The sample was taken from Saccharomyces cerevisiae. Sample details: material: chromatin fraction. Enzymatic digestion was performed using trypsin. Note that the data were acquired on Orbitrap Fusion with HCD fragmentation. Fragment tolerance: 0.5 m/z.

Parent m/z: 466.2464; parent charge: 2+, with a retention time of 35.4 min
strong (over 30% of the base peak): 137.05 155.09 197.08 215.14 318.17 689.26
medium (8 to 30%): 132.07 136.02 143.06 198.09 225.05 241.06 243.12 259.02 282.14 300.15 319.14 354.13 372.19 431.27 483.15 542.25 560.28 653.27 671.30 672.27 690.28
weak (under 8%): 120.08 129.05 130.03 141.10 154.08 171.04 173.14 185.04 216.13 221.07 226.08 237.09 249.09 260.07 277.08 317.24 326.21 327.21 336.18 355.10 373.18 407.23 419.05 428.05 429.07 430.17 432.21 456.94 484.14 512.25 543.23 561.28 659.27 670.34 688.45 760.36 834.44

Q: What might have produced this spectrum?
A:
1. ELEELYK(+8) (prob. 0.99)

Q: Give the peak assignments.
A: 136.02: Imm-Y, 137.05: y1-18, 155.09: y1, 215.14: a2, 225.05: b2-18, 243.12: b2, 300.15: y2-18, 318.17: y2, 354.13: b3-18, 355.10: b3-18 M+1, 372.19: b3, 431.27: y3, 432.21: y3 M+1, 483.15: b4-18, 484.14: b4-18 M+1, 542.25: y4-18, 560.28: y4, 561.28: y4 M+1, 671.30: y5-18, 689.26: y5, 690.28: y5 M+1

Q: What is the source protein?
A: Glutathione peroxidase-like peroxiredoxin 2 (GPX2, P38143), residues 45 to 51.

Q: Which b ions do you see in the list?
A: b2 and b3.

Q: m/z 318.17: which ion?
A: The annotation at m/z 318.17 is y2, which stands for the last 2 residues (YK), charge 1+.

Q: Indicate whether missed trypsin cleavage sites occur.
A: Missed cleavages: none.